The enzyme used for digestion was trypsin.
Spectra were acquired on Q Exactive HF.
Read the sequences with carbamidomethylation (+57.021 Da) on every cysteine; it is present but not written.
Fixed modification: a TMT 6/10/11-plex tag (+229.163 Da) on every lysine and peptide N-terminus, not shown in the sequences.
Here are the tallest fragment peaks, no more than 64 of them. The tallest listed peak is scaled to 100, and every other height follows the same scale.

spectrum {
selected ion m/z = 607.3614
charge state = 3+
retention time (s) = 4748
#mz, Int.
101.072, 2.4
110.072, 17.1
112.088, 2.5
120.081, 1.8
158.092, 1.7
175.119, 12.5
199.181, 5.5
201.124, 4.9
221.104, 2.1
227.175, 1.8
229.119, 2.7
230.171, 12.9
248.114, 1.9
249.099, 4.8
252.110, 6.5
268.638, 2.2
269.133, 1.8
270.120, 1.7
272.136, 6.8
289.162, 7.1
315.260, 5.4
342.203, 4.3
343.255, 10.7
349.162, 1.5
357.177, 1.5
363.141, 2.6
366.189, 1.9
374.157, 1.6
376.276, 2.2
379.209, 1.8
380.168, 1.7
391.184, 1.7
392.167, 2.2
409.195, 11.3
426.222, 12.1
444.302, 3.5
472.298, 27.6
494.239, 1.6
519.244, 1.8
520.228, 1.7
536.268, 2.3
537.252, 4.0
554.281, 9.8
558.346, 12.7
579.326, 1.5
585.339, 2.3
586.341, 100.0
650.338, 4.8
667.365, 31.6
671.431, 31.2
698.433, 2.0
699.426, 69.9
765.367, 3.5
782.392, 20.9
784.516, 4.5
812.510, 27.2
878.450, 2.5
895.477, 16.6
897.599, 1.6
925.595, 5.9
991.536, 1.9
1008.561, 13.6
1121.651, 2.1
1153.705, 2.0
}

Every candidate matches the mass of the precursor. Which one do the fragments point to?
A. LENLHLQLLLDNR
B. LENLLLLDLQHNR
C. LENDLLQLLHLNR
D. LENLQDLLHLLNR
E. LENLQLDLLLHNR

B
Ion matches (b and y): 7 for A, 16 for B, 5 for C, 7 for D and 8 for E.

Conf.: confident, 99%
Fragment matches:
175.119 y1
289.162 y2
426.222 y3
554.281 y4
667.365 y5
782.392 y6
895.477 y7
1008.561 y8
1121.651 y9
343.255 b1
472.298 b2
586.341 b3
699.426 b4
812.510 b5
925.595 b6
1153.705 b8
158.092 y1-NH3
272.136 y2-NH3
409.195 y3-NH3
536.268 y4-H2O
537.252 y4-NH3
269.133 y4-NH3^2
650.338 y5-NH3
765.367 y6-NH3
878.450 y7-NH3
991.536 y8-NH3
315.260 a1
444.302 a2
558.346 a3
671.431 a4
784.516 a5
897.599 a6
199.181 LL-CO internal
201.124 LD-CO internal
227.175 LL internal
229.119 LD internal
252.110 HN internal
342.203 LLD internal
357.177 ENL internal
379.209 LQH internal
380.168 QHN internal
494.239 DLQH internal
101.072 imm(Q)
110.072 imm(H)
112.088 imm(R-NH3)
230.171 intact tag